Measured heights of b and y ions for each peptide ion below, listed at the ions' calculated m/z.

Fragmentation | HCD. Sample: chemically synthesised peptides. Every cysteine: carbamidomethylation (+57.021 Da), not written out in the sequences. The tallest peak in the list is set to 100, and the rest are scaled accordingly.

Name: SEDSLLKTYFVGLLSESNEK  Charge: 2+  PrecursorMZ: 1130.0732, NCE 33
976.495,100 = y(9)
693.305,77 = y(6)
477.230,66 = y(4)
532.225,57 = b(5)
419.141,50 = b(4)
806.389,47 = y(7)
1486.742,47 = y(13)
1075.563,46 = y(10)
1222.631,44 = y(11)
332.109,38 = b(3)
874.452,37 = b(8)
217.082,34 = b(2)
1385.695,34 = y(12)
606.273,27 = y(5)
645.309,24 = b(6)
390.198,23 = y(3)
1614.837,22 = y(14)
919.473,18 = y(8)
807.922,16 = y(14)++
1037.515,15 = b(9)
147.113,14 = y(1)
276.155,13 = y(2)
1283.652,12 = b(11)
773.404,11 = b(7)
1453.757,11 = b(13)
864.464,8 = y(15)++
964.522,5 = y(17)++
1184.583,4 = b(10)
1727.921,4 = y(15)

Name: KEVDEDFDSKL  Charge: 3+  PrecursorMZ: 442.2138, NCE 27
716.310,100 = b(6)
462.256,86 = y(4)
347.229,46 = y(3)
472.240,43 = b(4)
609.324,33 = y(5)
601.283,32 = b(5)
357.213,25 = b(3)
132.102,19 = y(1)
305.166,18 = y(5)++
260.197,14 = y(2)
724.351,13 = y(6)
258.145,5 = b(2)
863.378,3 = b(7)

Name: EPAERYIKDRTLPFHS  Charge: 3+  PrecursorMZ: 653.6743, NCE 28
858.957,100 = b(14)++
243.109,21 = y(2)
736.896,11 = b(12)++
429.235,8 = y(7)++
487.230,7 = y(4)
1102.553,5 = b(9)
785.423,3 = b(13)++
866.960,2 = y(14)++
106.050,2 = y(1)
915.487,2 = y(15)++
766.920,2 = y(12)++
987.526,2 = b(8)
629.831,2 = b(10)++
390.177,1 = y(3)

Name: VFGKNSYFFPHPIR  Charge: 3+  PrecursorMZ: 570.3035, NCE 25
619.367,100 = y(5)
731.883,86 = y(12)++
310.187,49 = y(5)++
385.256,37 = y(3)
639.325,28 = y(10)++
943.467,25 = b(8)
247.144,19 = b(2)
175.119,18 = y(1)
805.417,16 = y(13)++
1090.536,15 = b(9)
383.722,14 = y(6)++
522.315,11 = y(4)
662.827,11 = b(11)++
703.372,11 = y(11)++
261.661,9 = y(4)++
796.399,9 = b(7)
913.504,8 = y(7)
472.237,8 = b(8)++
766.436,7 = y(6)
582.303,7 = y(9)++
1076.568,4 = y(8)

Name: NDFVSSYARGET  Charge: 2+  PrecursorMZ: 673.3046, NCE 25
870.395,100 = y(8)
377.146,98 = b(3)
230.077,39 = b(2)
969.464,37 = y(9)
476.214,27 = b(4)
783.363,20 = y(7)
1116.532,14 = y(10)
696.331,12 = y(6)
533.268,11 = y(5)
613.775,6 = b(11)++
462.231,6 = y(4)
563.246,5 = b(5)
558.770,4 = y(10)++
1040.480,3 = b(9)
120.066,3 = y(1)
1226.544,2 = b(11)
306.130,1 = y(3)
650.278,1 = b(6)
1097.501,1 = b(10)
1231.559,1 = y(11)
485.235,1 = y(9)++
884.378,1 = b(8)
549.254,1 = b(10)++
813.341,1 = b(7)
520.743,1 = b(9)++
249.108,1 = y(2)
435.701,1 = y(8)++
616.283,1 = y(11)++

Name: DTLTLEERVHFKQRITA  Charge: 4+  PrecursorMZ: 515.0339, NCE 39
757.415,100 = y(12)++
813.957,91 = y(13)++
864.481,71 = y(14)++
692.894,47 = y(11)++
576.657,45 = y(14)+++
217.082,42 = b(2)
588.346,32 = y(5)
716.441,28 = y(6)
863.510,25 = y(7)
542.974,22 = y(13)+++
191.103,17 = y(2)
614.351,16 = y(15)+++
462.265,14 = y(11)+++
432.259,13 = y(7)++
628.373,12 = y(10)++
500.788,10 = y(8)++
505.279,6 = y(12)+++
358.724,5 = y(6)++
460.288,5 = y(4)